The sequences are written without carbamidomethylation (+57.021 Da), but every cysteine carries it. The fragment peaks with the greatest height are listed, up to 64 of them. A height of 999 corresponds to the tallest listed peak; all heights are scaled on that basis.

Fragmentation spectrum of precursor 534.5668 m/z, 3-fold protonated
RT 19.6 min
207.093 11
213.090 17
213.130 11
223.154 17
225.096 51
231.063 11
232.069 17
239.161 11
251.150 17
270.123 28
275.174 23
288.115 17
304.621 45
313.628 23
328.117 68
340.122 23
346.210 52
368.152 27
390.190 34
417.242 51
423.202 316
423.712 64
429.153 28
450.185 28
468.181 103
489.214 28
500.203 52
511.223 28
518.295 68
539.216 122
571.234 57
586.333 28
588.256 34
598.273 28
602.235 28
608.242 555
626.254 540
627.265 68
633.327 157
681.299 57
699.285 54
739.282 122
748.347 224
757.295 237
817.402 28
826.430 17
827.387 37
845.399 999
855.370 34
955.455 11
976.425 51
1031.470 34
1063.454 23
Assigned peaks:
275.174	y2
346.210	y3
417.242	y4
518.295	y5
633.327	y6
748.347	y7
845.399	y8
423.202	y8²⁺
976.425	y9
1063.454	y10
225.096	b2
340.122	b3
468.181	b4
539.216	b5
626.254	b6
313.628	b6²⁺
757.295	b7
827.387	y8-H2O
608.242	b6-H2O
304.621	b6-H2O²⁺
739.282	b7-H2O
511.223	a5
231.063	int(DD)
571.234	int(PDDTAA)
First choice: HSDQASMPDDTAAQK - 99%
Theoretical neutral mass: 1600.6787 Da
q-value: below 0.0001
Precursor neutral mass: 1600.679 Da
Order not shown by the fragments: H1-S2, Q14-K15

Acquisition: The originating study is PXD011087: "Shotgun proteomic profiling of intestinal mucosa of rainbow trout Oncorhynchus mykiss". Derived from Oncorhynchus mykiss. Digestion of the proteins employed trypsin. Instrument of acquisition: TripleTOF 5600.